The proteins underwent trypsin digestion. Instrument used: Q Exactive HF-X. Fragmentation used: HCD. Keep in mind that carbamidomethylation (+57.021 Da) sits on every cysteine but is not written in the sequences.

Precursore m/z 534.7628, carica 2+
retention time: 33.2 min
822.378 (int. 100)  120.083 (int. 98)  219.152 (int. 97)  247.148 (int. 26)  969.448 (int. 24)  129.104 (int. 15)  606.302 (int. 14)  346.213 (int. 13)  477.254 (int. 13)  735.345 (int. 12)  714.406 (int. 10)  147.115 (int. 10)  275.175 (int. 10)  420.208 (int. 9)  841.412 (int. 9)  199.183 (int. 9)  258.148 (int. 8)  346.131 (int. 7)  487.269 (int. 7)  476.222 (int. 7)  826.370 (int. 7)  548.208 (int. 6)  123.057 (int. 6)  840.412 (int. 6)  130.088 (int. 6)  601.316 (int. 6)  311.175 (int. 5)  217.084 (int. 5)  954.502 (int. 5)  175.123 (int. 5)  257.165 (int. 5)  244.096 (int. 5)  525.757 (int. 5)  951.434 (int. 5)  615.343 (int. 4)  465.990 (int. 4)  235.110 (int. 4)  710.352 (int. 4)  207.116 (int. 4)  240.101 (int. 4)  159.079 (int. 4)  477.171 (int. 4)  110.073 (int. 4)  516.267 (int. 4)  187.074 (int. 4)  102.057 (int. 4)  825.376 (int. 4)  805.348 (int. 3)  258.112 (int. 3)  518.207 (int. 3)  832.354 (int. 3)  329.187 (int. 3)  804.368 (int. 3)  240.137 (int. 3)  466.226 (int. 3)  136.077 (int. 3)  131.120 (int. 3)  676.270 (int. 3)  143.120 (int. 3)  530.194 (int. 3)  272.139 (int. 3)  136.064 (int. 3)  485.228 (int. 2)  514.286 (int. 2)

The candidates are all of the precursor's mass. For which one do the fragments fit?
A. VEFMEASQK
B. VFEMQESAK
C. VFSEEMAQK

Candidate C: VFSEEMAQK. Matched b and y ions: 4 for A, 5 for B and 10 for C.

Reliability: confident, 99%
Peak labels:
147.115: y1
275.175: y2
346.213: y3
477.254: y4
606.302: y5
735.345: y6
822.378: y7
969.448: y8
485.228: y8^2
247.148: b2
129.104: y1-H2O
130.088: y1-NH3
257.165: y2-H2O
258.148: y2-NH3
329.187: y3-NH3
804.368: y7-H2O
805.348: y7-NH3
951.434: y8-H2O
476.222: y8-H2O^2
219.152: a2
525.757: precursor-H2O^2
207.116: int(FS-CO)
217.084: int(SE)
235.110: int(FS)
346.131: int(SEE)
477.171: int(SEEM)
102.057: immonium E
120.083: immonium F